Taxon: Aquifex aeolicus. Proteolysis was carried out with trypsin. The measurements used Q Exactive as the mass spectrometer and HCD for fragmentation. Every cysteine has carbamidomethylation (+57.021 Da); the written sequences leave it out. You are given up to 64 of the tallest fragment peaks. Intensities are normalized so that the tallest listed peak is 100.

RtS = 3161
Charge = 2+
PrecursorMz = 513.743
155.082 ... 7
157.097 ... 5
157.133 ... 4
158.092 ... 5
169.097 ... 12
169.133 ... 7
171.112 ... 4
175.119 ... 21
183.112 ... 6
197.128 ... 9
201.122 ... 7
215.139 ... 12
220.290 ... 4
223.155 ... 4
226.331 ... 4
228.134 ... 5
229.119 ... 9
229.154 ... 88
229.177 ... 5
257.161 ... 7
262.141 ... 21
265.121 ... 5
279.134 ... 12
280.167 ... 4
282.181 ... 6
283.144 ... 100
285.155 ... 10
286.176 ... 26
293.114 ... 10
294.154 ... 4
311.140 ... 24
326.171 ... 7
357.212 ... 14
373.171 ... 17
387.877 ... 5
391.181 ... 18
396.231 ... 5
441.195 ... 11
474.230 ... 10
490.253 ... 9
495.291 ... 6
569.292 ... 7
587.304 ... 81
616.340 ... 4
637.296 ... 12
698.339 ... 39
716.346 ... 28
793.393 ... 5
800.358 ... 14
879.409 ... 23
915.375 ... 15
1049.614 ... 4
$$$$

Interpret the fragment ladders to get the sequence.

The neutral mass is 1025.471 Da for the 2+ precursor at m/z 513.743.

In the y series, reading runs from the C-terminus and begins at water plus a proton (19.018):
y2 262.141: +243.123 = a gap consistent with D + K, or R + S
y3 391.181: +129.040 = E
y4 490.253: +99.072 = V
y5 587.304: +97.051 = P
y6 716.346: +129.042 = E
y7 879.409: +163.063 = Y
Beyond the last y ion, up to the whole peptide (MH+): 147.07 = F

Together the steps give FYEPVE[gap 243.123], with each open stretch written as its mass.

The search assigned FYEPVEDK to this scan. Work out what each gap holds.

243.123 = DK (calculated 243.122)
Its calculated mass is 1025.471 Da, and the precursor gives 1025.471.

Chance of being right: 99%
What each peak is:
169.13  int PV-CO
197.13  int PV
201.12  int VE-CO
229.12  int VE
262.14  y2
265.12  int YE-CO
283.14  a2
285.16  y5-H2O++
293.11  int YE
294.15  y5++
311.14  b2
326.17  int EPV
373.17  y3-H2O
391.18  y3
441.20  int PVED
490.25  y4
569.29  y5-H2O
587.30  y5
698.34  y6-H2O
716.35  y6
879.41  y7